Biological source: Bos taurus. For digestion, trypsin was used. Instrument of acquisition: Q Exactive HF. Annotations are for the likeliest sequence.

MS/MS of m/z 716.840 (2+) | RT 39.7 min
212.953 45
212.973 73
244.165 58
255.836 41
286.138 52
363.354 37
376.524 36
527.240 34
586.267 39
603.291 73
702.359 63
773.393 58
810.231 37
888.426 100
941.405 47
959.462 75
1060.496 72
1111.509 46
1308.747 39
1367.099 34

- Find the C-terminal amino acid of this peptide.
  Lysine (K).

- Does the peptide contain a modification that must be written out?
  No.

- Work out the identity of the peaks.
  y(2) = 244.165, y(5) = 603.291, y(6) = 702.359, y(7) = 773.393, y(8) = 888.426, y(9) = 959.462, y(10) = 1060.496, b(3) = 286.138, y(5)-NH3 = 586.267, b(6)-H2O = 527.240

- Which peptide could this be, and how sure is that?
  {"GDLSTADAVMNNPK": "99%"}

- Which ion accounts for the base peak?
  m/z 888.426 = y(8); the last 8 residues (DAVMNNPK), charge 1+.